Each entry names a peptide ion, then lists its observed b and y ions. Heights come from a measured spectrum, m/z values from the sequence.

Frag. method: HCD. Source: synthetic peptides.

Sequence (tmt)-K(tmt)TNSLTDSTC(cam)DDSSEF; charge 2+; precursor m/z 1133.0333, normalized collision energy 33
166.086	43	y1
382.161	21	y3
587.428	161	b1
653.374	172	b8++
688.476	43	b2
703.898	129	b9++
783.914	107	b10++
802.519	118	b3
841.427	590	b11++
859.277	21	y7
889.551	118	b4
898.940	999	b12++
942.456	333	b13++
985.972	193	b14++
1002.635	172	b5
1050.494	301	b15++
1103.682	97	b6
1218.709	301	b7
1305.741	75	b8
1406.789	54	b9
1566.820	21	b10

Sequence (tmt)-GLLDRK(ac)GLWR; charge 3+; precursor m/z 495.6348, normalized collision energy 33
175.119	320	y1
287.192	40	b1
351.208	60	y5++
361.198	80	y2
392.748	190	b5++
400.276	190	b2
429.259	999	y6++
474.282	60	y3
486.772	150	y7++
506.311	110	b7++
513.360	150	b3
531.304	270	y4
543.314	20	y8++
562.853	290	b8++
628.387	480	b4
655.893	260	b9++
701.409	170	y5
784.488	80	b5

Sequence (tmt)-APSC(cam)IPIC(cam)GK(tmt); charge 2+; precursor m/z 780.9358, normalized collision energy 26
301.207	799	b1
376.276	110	y1
398.260	30	b2
433.297	100	y2
485.292	40	b3
593.328	160	y3
630.836	260	y9++
645.323	170	b4
706.412	40	y4
758.407	480	b5
803.465	999	y5
916.549	90	y6
968.544	60	b7
1076.579	30	y7
1128.574	50	b8
1163.611	50	y8
1185.596	30	b9
1260.664	789	y9

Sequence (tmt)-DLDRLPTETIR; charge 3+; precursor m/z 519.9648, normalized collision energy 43
175.119	999	y1
288.203	90	y2
310.174	10	y5++
345.197	450	b1
358.701	120	y6++
365.208	679	b4++
389.251	310	y3
421.750	110	b5++
458.281	340	b2
470.277	30	b6++
493.293	410	y8++
518.293	160	y4
520.801	130	b7++
550.807	20	y9++
573.308	699	b3
585.322	539	b8++
607.349	360	y10++
619.341	310	y5
635.846	170	b9++
692.388	80	b10++
716.394	959	y6
729.409	30	b4
829.478	220	y7

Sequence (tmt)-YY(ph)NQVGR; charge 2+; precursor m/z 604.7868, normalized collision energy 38
175.119	999	y1
232.140	480	y2
331.209	170	y3
393.234	410	b1
459.267	90	y4
636.263	160	b2
750.306	330	b3
816.340	140	y6
878.365	519	b4
977.433	210	b5

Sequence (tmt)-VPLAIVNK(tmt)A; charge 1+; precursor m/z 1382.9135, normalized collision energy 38
329.239	999	b1
426.291	90	b2
447.313	160	y2
539.375	290	b3
561.356	390	y3
610.413	759	b4
660.424	300	y4
723.497	390	b5
773.508	140	y5
822.565	160	b6
844.545	100	y6
936.608	90	b7
957.629	20	y7
1054.682	440	y8
1293.866	50	b8

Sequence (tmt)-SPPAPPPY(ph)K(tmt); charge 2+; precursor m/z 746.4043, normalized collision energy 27
317.202	470	b1
376.276	50	y1
414.255	10	b2
455.735	120	y5++
582.345	769	b4
588.307	999	y8++
679.398	30	b5
716.358	30	y3
813.411	70	y4
910.464	589	y5
981.501	20	y6
1078.554	30	y7
1175.606	160	y8

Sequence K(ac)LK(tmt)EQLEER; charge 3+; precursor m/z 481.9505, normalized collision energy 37
175.119	559	y1
284.197	160	b2
304.162	689	y2
321.231	460	b3++
385.752	50	b4++
433.204	300	y3
449.782	30	b5++
546.288	500	y4
580.827	999	y7++
637.369	350	y8++
641.455	60	b3
674.347	270	y5
803.389	290	y6

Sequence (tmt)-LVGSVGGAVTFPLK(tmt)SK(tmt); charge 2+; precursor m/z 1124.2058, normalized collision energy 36
343.254	779	b1
376.276	420	y1
442.323	559	b2
463.308	290	y2
499.344	230	b3
586.376	609	b4
685.445	370	b5
724.966	70	y9++
742.466	160	b6
799.488	140	b7
820.566	280	y3
870.525	280	b8
893.056	140	b14++
953.082	100	y15++
969.593	320	b9
1030.703	999	y5
1070.641	180	b10
1177.771	230	y6
1278.819	230	y7

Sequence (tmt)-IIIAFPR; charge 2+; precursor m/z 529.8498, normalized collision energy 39
175.119	563	y1
272.172	509	y2
343.254	981	b1
419.240	109	y3
456.338	672	b2
490.277	182	y4
569.422	599	b3
603.361	254	y5
640.460	999	b4
716.445	490	y6
787.528	327	b5

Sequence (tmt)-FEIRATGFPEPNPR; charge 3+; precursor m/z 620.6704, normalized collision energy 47
175.119	423	y1
242.137	13	y4++
272.172	551	y2
377.239	359	b1
386.215	51	y3
388.237	102	b4++
483.267	999	y4
502.790	192	b7++
506.281	704	b2
576.324	205	b8++
612.310	38	y5
619.365	192	b3
624.851	38	b9++
677.865	26	y12++
689.372	51	b10++
709.363	179	y6
856.431	13	y7
913.453	51	y8
1004.573	13	b7
1014.500	38	y9
1085.537	38	y10
1151.641	13	b8

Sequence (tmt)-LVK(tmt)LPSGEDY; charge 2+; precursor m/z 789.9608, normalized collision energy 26
297.108	10	y2
343.254	100	b1
442.323	70	b2
505.362	10	b5++
548.878	90	b6++
577.389	30	b7++
641.910	250	b8++
667.257	180	y6
699.424	999	b9++
780.341	70	y7
799.581	110	b3
912.665	190	b4
1137.599	120	y8
1236.667	130	y9